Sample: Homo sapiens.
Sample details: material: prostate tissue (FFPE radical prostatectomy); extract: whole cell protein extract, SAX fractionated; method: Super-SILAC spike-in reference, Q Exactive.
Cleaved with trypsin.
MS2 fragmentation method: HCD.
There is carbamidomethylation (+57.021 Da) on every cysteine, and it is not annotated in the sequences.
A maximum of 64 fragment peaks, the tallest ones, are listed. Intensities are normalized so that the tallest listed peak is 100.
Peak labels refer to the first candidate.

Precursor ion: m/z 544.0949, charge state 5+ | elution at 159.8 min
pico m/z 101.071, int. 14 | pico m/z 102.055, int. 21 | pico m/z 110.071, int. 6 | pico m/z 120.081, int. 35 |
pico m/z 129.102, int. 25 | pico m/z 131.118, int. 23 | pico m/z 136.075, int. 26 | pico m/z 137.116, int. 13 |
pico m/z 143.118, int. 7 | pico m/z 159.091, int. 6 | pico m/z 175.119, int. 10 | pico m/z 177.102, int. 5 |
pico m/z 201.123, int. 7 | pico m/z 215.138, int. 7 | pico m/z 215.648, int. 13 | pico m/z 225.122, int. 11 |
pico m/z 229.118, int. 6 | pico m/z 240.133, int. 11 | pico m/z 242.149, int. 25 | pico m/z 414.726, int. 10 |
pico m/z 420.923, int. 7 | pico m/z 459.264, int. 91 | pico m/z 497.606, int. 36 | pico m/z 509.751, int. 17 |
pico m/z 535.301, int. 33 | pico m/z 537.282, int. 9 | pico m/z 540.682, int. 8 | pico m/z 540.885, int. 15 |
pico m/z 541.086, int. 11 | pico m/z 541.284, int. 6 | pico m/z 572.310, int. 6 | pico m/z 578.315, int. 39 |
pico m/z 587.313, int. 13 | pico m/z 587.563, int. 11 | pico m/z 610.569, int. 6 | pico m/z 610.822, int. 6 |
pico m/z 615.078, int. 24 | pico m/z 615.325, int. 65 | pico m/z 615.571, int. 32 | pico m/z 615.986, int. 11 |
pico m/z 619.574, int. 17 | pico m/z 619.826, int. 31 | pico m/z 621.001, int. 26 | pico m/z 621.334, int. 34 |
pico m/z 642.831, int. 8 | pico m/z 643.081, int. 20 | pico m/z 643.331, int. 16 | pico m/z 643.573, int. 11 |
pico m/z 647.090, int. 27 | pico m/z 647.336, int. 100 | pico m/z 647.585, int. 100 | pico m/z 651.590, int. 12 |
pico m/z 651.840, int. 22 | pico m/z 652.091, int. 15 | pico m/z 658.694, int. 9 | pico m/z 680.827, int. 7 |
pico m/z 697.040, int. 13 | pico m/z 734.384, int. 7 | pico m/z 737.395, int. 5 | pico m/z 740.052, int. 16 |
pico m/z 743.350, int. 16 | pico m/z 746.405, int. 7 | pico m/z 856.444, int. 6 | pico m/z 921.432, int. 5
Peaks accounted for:
Q immonium: 101.071
E immonium: 102.055
Y immonium: 136.075
y1: 175.119
y3²⁺: 215.648
b2-NH3: 225.122
b2: 242.149
y10³⁺: 420.923
y11³⁺: 459.264
b6: 743.350
b7: 856.444
Candidate: LQEKEDLQELNDRLAVYIDRVR selected as M+1, 45% or LQEKEDLQELN(+0.98)DRLAVYIDRVR, 20% or LQEKEDLQ(+0.98)ELNDRLAVYIDRVR, 20%
Protein: Prelamin-A/C (LMNA, P02545) | Taxon: Homo sapiens | Precursor neutral mass: 2715.438 Da (M+1 peak)